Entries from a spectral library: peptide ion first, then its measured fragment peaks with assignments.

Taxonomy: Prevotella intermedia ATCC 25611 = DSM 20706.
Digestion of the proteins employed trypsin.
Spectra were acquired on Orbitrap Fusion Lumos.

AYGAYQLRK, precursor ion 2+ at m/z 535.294
84.081 ... 2 imm(K-NH3)
86.097 ... 2 imm(L/I)
101.072 ... 2 imm(Q)
129.067 ... 1 int. GA
129.103 ... 3 y1-H2O+
130.087 ... 2 y1-NH3+
136.068 ... 1
136.070 ... 2
136.077 ... 47 imm(Y)
147.114 ... 3 y1+
157.135 ... 5
185.130 ... 2
204.136 ... 3
207.097 ... 2
207.102 ... 3
207.114 ... 76 a2+
221.094 ... 5 int. YG
235.110 ... 19 b2+
288.205 ... 1
292.132 ... 30 b3+
303.216 ... 4 y2+
317.221 ... 1
335.174 ... 4 a4+
354.217 ... 5 y5++
363.169 ... 5 b4+
389.736 ... 5 y6++
399.275 ... 1 y3-NH3+
416.266 ... 2
416.302 ... 7 y3+
418.247 ... 28 y7++
446.209 ... 1
477.707 ... 2
478.208 ... 2
491.267 ... 2 y8-NH3++
499.780 ... 26 y8++
504.772 ... 2
517.779 ... 5
527.335 ... 1 y4-NH3+
544.361 ... 15 y4+
579.330 ... 4
650.368 ... 2
689.379 ... 3
690.394 ... 3 y5-NH3+
707.425 ... 28 y5+
753.396 ... 3
778.464 ... 13 y6+
817.475 ... 1
818.459 ... 6 y7-NH3+
835.486 ... 100 y7+
866.481 ... 2
885.487 ... 6
923.495 ... 3
941.500 ... 2
998.552 ... 4 y8+
Conf.: 99%

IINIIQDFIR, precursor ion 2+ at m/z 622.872
86.096 ... 25 imm(L/I)
87.624 ... 2
97.064 ... 3
97.625 ... 2
102.578 ... 3
103.044 ... 2
104.603 ... 3
108.351 ... 2
109.065 ... 3
110.071 ... 3
110.084 ... 3
112.317 ... 2
114.766 ... 3
115.075 ... 4
120.080 ... 3 imm(F)
123.080 ... 4
125.495 ... 2
125.651 ... 3
126.160 ... 3
129.102 ... 3
132.550 ... 3
139.075 ... 3
141.090 ... 3
174.120 ... 4
175.119 ... 9 y1+
199.180 ... 53 a2+
200.139 ... 11 int. IN-CO
227.175 ... 21 b2+
228.134 ... 14 int. IN
241.854 ... 3
285.749 ... 4
341.218 ... 39 b3+
353.399 ... 4
393.565 ... 4
429.230 ... 4
435.272 ... 15 y3+
454.302 ... 5 b4+
533.276 ... 4 y4-NH3+
548.925 ... 4
550.297 ... 7 y4+
655.953 ... 4
678.357 ... 28 y5+
791.441 ... 67 y6+
896.311 ... 4
904.525 ... 32 y7+
905.371 ... 4
1018.568 ... 100 y8+
1131.660 ... 6 y9+
Conf.: 99%

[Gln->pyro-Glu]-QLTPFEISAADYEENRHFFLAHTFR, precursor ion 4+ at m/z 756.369
106.124 ... 2
110.071 ... 3 imm(H)
114.091 ... 3
118.474 ... 2
120.081 ... 10 imm(F)
122.784 ... 2
124.209 ... 2
124.589 ... 3
129.102 ... 8
136.076 ... 7 imm(Y)
137.254 ... 3
138.900 ... 3
144.081 ... 7
147.113 ... 4
147.774 ... 4
154.891 ... 3
157.133 ... 3
172.144 ... 3
183.113 ... 4
183.524 ... 3
200.140 ... 14
210.814 ... 3
215.139 ... 7
217.135 ... 29
228.135 ... 9
245.131 ... 21
249.122 ... 5
275.208 ... 4
277.118 ... 5
297.284 ... 4
326.172 ... 6 b3+
359.175 ... 75
374.171 ... 18 int. PFE
444.265 ... 8
472.259 ... 8
509.204 ... 4
520.266 ... 4
539.194 ... 6
542.298 ... 5
560.297 ... 4 y4+
582.647 ... 5
622.973 ... 8 y14+++
631.337 ... 7 y5+
675.081 ... 8 y22++++
675.578 ... 12
684.996 ... 7 y16+++
708.674 ... 6 y17+++
734.679 ... 5
737.685 ... 16 y18+++
738.351 ... 14
744.416 ... 7 y6+
775.382 ... 4 y19+++
775.714 ... 10 y19+++ M+1
787.901 ... 10 y12++
812.721 ... 8
818.730 ... 7
828.247 ... 4
835.181 ... 5
852.927 ... 9
867.417 ... 5 b22+++
868.085 ... 6
891.486 ... 8 y7+
912.426 ... 5
933.956 ... 18 y14++
968.679 ... 4
991.470 ... 13 y15++
1022.496 ... 5
1026.986 ... 6 y16++
1027.492 ... 19
1039.522 ... 100
1062.510 ... 8 y17++
1106.021 ... 23 y18++
1152.601 ... 5
1162.565 ... 8 y19++
1175.608 ... 5 y9+
1227.585 ... 12
1266.653 ... 10
1301.116 ... 5
1632.390 ... 5
Conf.: 99%